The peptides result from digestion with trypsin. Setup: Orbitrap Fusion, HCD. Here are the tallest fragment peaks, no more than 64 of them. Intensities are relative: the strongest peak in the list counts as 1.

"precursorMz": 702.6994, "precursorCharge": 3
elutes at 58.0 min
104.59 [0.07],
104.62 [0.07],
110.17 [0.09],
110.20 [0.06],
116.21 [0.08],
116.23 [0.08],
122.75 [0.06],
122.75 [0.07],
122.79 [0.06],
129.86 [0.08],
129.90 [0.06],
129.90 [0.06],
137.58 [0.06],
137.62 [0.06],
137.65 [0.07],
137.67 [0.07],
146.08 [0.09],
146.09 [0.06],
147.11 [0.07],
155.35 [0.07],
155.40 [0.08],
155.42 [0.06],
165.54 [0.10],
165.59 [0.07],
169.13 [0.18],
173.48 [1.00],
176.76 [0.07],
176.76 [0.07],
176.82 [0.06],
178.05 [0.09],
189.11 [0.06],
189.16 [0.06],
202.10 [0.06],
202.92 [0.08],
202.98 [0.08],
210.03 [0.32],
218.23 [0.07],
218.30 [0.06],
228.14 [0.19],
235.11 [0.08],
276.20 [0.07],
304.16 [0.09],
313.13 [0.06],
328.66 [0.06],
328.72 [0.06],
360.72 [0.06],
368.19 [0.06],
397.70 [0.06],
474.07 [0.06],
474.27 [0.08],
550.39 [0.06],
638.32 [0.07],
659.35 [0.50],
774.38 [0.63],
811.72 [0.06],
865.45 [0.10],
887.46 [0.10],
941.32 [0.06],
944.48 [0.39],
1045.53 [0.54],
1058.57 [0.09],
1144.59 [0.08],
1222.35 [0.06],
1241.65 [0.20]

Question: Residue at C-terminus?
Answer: R, arginine.

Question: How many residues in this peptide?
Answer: The peptide has 21 residues.

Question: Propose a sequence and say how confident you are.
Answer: LNPAPVDASPVTGLDGQAVER
Reliability: 99%

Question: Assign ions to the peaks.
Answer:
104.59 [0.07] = ?,
104.62 [0.07] = ?,
110.17 [0.09] = ?,
110.20 [0.06] = ?,
116.21 [0.08] = ?,
116.23 [0.08] = ?,
122.75 [0.06] = ?,
122.75 [0.07] = ?,
122.79 [0.06] = ?,
129.86 [0.08] = ?,
129.90 [0.06] = ?,
129.90 [0.06] = ?,
137.58 [0.06] = ?,
137.62 [0.06] = ?,
137.65 [0.07] = ?,
137.67 [0.07] = ?,
146.08 [0.09] = ?,
146.09 [0.06] = ?,
147.11 [0.07] = ?,
155.35 [0.07] = ?,
155.40 [0.08] = ?,
155.42 [0.06] = ?,
165.54 [0.10] = ?,
165.59 [0.07] = ?,
169.13 [0.18] = ?,
173.48 [1.00] = ?,
176.76 [0.07] = ?,
176.76 [0.07] = ?,
176.82 [0.06] = ?,
178.05 [0.09] = ?,
189.11 [0.06] = ?,
189.16 [0.06] = ?,
202.10 [0.06] = ?,
202.92 [0.08] = ?,
202.98 [0.08] = ?,
210.03 [0.32] = ?,
218.23 [0.07] = ?,
218.30 [0.06] = ?,
228.14 [0.19] = b2,
235.11 [0.08] = ?,
276.20 [0.07] = ?,
304.16 [0.09] = y2,
313.13 [0.06] = ?,
328.66 [0.06] = ?,
328.72 [0.06] = ?,
360.72 [0.06] = ?,
368.19 [0.06] = ?,
397.70 [0.06] = ?,
474.07 [0.06] = ?,
474.27 [0.08] = y4,
550.39 [0.06] = ?,
638.32 [0.07] = ?,
659.35 [0.50] = y6,
774.38 [0.63] = y7,
811.72 [0.06] = ?,
865.45 [0.10] = b9,
887.46 [0.10] = y8,
941.32 [0.06] = ?,
944.48 [0.39] = y9,
1045.53 [0.54] = y10,
1058.57 [0.09] = ?,
1144.59 [0.08] = y11,
1222.35 [0.06] = ?,
1241.65 [0.20] = y12

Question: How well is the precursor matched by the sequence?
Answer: Computed m/z 702.6990, giving +0.5 ppm error.

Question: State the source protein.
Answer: Uncharacterized protein (DVU_2120, Q72A77), residues 84 to 104.

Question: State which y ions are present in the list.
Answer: y2, y4, y6, y7, y8, y9, y10, y11 and y12.

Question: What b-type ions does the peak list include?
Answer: b2 and b9.